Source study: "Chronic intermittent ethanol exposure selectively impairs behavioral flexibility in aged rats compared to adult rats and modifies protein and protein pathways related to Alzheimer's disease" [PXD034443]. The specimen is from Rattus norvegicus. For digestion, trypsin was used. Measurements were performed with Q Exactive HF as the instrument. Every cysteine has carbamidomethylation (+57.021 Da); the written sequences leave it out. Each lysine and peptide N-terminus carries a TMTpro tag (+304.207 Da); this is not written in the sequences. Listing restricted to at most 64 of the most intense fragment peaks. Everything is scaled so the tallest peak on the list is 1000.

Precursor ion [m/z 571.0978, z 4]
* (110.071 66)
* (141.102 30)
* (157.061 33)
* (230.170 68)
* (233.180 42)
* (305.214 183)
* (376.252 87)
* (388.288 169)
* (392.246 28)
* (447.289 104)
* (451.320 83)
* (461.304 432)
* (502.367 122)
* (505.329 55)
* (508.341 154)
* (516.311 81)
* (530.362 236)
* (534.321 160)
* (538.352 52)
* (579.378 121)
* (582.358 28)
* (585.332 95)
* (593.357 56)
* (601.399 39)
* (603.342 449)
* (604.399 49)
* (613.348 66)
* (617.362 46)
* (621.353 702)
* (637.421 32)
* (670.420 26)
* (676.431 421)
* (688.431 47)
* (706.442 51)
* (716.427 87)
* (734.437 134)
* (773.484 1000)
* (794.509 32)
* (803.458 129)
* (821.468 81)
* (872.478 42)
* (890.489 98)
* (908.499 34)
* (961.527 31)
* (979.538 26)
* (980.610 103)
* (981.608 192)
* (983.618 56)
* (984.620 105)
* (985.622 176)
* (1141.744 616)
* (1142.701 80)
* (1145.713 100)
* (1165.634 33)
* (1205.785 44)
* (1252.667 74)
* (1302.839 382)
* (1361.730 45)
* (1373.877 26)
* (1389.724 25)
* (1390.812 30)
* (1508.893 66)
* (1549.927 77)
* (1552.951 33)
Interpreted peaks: 451.32 is y1 +K; 508.34 is y2 +G; 579.38 is y3 +A; 676.43 is y4 +P; 773.48 is y5 +P; 1205.79 is y6 +K; 1302.84 is y7 +P; 1373.88 is y8 +A; 376.25 is b1 +A; 447.29 is b2 +A; 534.32 is b3 +S; 621.35 is b4 +S; 734.44 is b5 +I; 821.47 is b6 +S; 908.50 is b7 +S; 979.54 is b8 +A; 1508.89 is b10 +PK; 516.31 is b3-H2O; 603.34 is b4-H2O; 716.43 is b5-H2O; 803.46 is b6-H2O; 890.49 is b7-H2O; 961.53 is b8-H2O; 593.36 is a4; 706.44 is a5; 502.37 is internal-PK-CO; 530.36 is internal-PK; 601.40 is internal-APK; 688.43 is internal-SAPK; 305.21 is whole tag
Suggested sequence: AASSISSAPKPPAGK
Confidence: very strong
Competing matches: none found
Modifications: only the fixed ones
Molecular formula: C83[13C]21H176N20[15N]6O29
Theoretical neutral mass: 2280.3623 Da
Error: -0.1 ppm
Matched intensity: 63%
Backbone bonds with an ion: 14 of 14
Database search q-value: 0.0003
Protein: Microtubule-associated protein (Map4, A0A8I6ART8)
Position in protein: 2027-2041
Species: Rattus norvegicus
Neutral mass: 2280.362 Da
Order not fixed by the main ion series: none